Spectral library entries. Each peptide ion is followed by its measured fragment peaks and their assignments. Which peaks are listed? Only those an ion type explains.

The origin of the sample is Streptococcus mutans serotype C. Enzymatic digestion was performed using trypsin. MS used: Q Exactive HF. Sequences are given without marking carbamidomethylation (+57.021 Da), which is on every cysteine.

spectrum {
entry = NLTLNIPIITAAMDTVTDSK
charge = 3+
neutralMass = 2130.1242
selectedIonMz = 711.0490
mass=147.112, height=5.7 <y1>
mass=173.092, height=14.4 <internal TA>
mass=183.112, height=19.8 <internal TV-H2O>
mass=183.149, height=29.0 <internal IP-CO>
mass=187.144, height=17.4 <internal LT-CO>
mass=197.128, height=19.4 <internal LT-H2O>
mass=200.139, height=100.0 <a2>
mass=201.123, height=9.2 <internal TV>
mass=211.107, height=8.9 <b2-NH3>
mass=211.143, height=32.9 <internal IP>
mass=215.138, height=19.1 <internal LT>
mass=217.081, height=4.4 <internal DT>
mass=228.134, height=54.7 <b2>
mass=234.144, height=35.5 <y2>
mass=244.129, height=12.0 <internal TAA>
mass=311.170, height=33.3 <b3-H2O>
mass=324.227, height=12.7 <internal IPI>
mass=325.187, height=4.1 <internal NIP>
mass=329.181, height=39.0 <b3>
mass=348.121, height=4.0 <internal MDT>
mass=349.169, height=20.2 <y3>
mass=424.255, height=16.5 <b4-H2O>
mass=432.206, height=9.1 <y4-H2O>
mass=438.267, height=4.7 <internal LNIP>
mass=442.266, height=14.7 <b4>
mass=450.218, height=41.6 <y4>
mass=549.286, height=16.2 <y5>
mass=556.304, height=24.1 <b5>
mass=567.348, height=9.8 <internal PIITAA>
mass=650.333, height=32.8 <y6>
mass=651.379, height=19.1 <b6-H2O>
mass=652.371, height=30.4 <b6-NH3>
mass=669.390, height=66.9 <b6>
mass=765.357, height=58.0 <y7>
mass=861.516, height=6.0 <b8-H2O>
mass=862.502, height=5.1 <b8-NH3>
mass=878.392, height=4.0 <y8-H2O>
mass=879.524, height=16.5 <b8>
mass=896.400, height=59.1 <y8>
mass=967.441, height=66.5 <y9>
mass=1038.473, height=38.1 <y10>
mass=1139.521, height=44.8 <y11>
mass=1252.611, height=19.5 <y12>
mass=1462.748, height=18.5 <y14>
}
Match probability: 0.99

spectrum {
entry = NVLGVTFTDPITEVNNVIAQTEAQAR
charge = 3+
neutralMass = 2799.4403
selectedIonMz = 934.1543
mass=214.118, height=34.8 <b2>
mass=221.129, height=3.2 <internal TF-CO>
mass=229.093, height=6.2 <internal NN>
mass=231.096, height=4.9 <internal TE>
mass=246.156, height=8.7 <y2>
mass=249.124, height=2.9 <internal TF>
mass=271.140, height=3.1 <internal AQA>
mass=327.202, height=15.4 <b3>
mass=328.162, height=6.7 <internal VNN>
mass=374.212, height=5.8 <y3>
mass=384.224, height=23.1 <b4>
mass=441.237, height=5.1 <internal PITE>
mass=445.251, height=17.2 <y4>
mass=455.296, height=7.4 <a5>
mass=465.197, height=3.6 <internal TFTD>
mass=466.266, height=4.1 <b5-NH3>
mass=483.292, height=13.0 <b5>
mass=540.303, height=4.0 <internal PITEV>
mass=567.316, height=2.9 <b6-NH3>
mass=574.293, height=11.6 <y5>
mass=584.340, height=5.9 <b6>
mass=675.340, height=28.8 <y6>
mass=713.394, height=3.0 <b7-H2O>
mass=785.391, height=5.1 <y7-H2O>
mass=786.379, height=6.3 <y7-NH3>
mass=803.400, height=25.3 <y7>
mass=856.422, height=3.8 <y8-H2O>
mass=874.436, height=70.8 <y8>
mass=947.481, height=8.0 <b9>
mass=969.502, height=3.0 <y9-H2O>
mass=987.520, height=100.0 <y9>
mass=1086.586, height=12.4 <y10>
mass=1157.614, height=4.5 <b11>
mass=1200.632, height=11.3 <y11>
mass=1297.644, height=6.0 <y12-NH3>
mass=1314.670, height=21.4 <y12>
mass=1387.703, height=3.2 <b13>
mass=1413.736, height=7.9 <y13>
mass=1542.771, height=3.6 <y14>
mass=1643.828, height=5.7 <y15>
mass=1853.965, height=3.8 <y17>
}
Match probability: 0.99

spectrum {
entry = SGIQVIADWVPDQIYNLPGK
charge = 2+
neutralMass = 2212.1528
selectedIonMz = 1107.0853
mass=157.134, height=11.0 <internal IA-CO>
mass=185.128, height=10.0 <internal IA>
mass=200.139, height=6.0 <internal QV-CO>
mass=204.134, height=8.5 <y2>
mass=228.133, height=10.8 <internal QV>
mass=240.134, height=5.2 <b3-H2O>
mass=242.149, height=8.1 <internal IQ>
mass=258.143, height=30.8 <b3>
mass=299.172, height=6.4 <internal GIQ>
mass=301.186, height=88.4 <y3>
mass=341.144, height=26.3 <internal PDQ>
mass=341.217, height=6.5 <internal IQV>
mass=386.203, height=46.2 <b4>
mass=414.268, height=9.4 <y4>
mass=454.229, height=25.5 <internal PDQI>
mass=457.275, height=10.3 <a5>
mass=467.259, height=7.8 <b5-H2O>
mass=468.245, height=23.2 <b5-NH3>
mass=485.269, height=66.4 <b5>
mass=528.312, height=9.8 <y5>
mass=598.352, height=10.8 <b6>
mass=669.387, height=6.0 <b7>
mass=691.374, height=29.2 <y6>
mass=731.336, height=20.4 <internal PDQIYN>
mass=932.513, height=8.1 <y8>
mass=970.494, height=6.1 <b9>
mass=1127.573, height=7.4 <y10-NH3>
mass=1144.596, height=100.0 <y10>
mass=1243.652, height=22.7 <y11>
mass=1544.754, height=8.6 <y13>
mass=1615.785, height=27.1 <y14>
mass=1728.876, height=7.8 <y15>
}
Match probability: 0.99

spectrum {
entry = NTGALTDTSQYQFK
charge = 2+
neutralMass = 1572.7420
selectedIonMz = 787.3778
mass=129.065, height=5.2 <internal GA>
mass=129.102, height=14.8 <y1-H2O>
mass=136.076, height=9.4 <immonium Y>
mass=159.076, height=5.0 <internal TG>
mass=188.103, height=35.9 <a2>
mass=199.071, height=9.1 <b2-NH3>
mass=215.138, height=4.6 <internal LT>
mass=216.097, height=100.0 <b2>
mass=230.114, height=17.4 <internal TGA>
mass=255.109, height=17.9 <b3-H2O>
mass=256.092, height=5.1 <b3-NH3>
mass=273.118, height=50.2 <b3>
mass=294.181, height=27.5 <y2>
mass=326.147, height=5.1 <b4-H2O>
mass=327.130, height=7.5 <b4-NH3>
mass=344.156, height=43.7 <b4>
mass=379.163, height=5.1 <internal SQY>
mass=404.231, height=9.4 <y3-H2O>
mass=405.213, height=6.9 <y3-NH3>
mass=422.239, height=8.2 <y3>
mass=585.304, height=27.7 <y4>
mass=800.385, height=17.4 <y6>
mass=901.436, height=21.4 <y7>
mass=1016.466, height=28.2 <y8>
mass=1117.514, height=64.1 <y9>
mass=1230.592, height=29.2 <y10>
mass=1301.625, height=8.1 <y11>
mass=1358.652, height=20.1 <y12>
}
Match probability: 0.99